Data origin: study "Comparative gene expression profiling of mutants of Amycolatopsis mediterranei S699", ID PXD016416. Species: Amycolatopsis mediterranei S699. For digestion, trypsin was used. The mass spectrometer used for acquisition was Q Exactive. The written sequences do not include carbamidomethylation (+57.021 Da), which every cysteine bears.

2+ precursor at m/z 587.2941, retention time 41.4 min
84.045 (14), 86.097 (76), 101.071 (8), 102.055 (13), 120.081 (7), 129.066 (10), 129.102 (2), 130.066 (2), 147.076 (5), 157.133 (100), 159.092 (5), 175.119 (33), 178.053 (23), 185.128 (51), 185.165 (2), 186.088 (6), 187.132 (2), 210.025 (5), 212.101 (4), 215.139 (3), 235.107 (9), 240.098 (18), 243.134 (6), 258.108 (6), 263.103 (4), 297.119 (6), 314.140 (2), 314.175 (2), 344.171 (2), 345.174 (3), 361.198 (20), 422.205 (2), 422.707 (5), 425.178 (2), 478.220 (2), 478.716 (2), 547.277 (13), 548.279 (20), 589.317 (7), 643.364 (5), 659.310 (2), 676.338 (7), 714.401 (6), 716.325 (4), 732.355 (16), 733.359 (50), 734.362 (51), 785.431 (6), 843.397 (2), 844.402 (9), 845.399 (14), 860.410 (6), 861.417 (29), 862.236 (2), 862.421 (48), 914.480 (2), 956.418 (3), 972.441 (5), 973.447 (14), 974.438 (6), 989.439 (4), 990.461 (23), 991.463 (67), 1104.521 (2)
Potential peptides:
1) ALEQGQWWR | near certain, 99%
Theoretical neutral mass: 1172.5727 Da
Share of listed intensity explained: 41%
Source protein: 3-amino-5-hydroxybenzoate synthase (rifK, O52552)
Taxon: Amycolatopsis mediterranei
Residues whose order the peaks leave open: A1-L2, G5-Q6
Interpreted peaks: 175.119 y1 +R, 361.198 y2 +W, 547.277 y3 +W, 732.355 y5 +GQ, 860.410 y6 +Q, 185.128 b2 +AL, 344.171 y2-NH3, 843.397 y6-NH3, 157.133 a2, 84.045 Imm-E-H2O, 86.097 Imm-L/I, 101.071 Imm-Q, 102.055 Imm-E, 159.092 Imm-W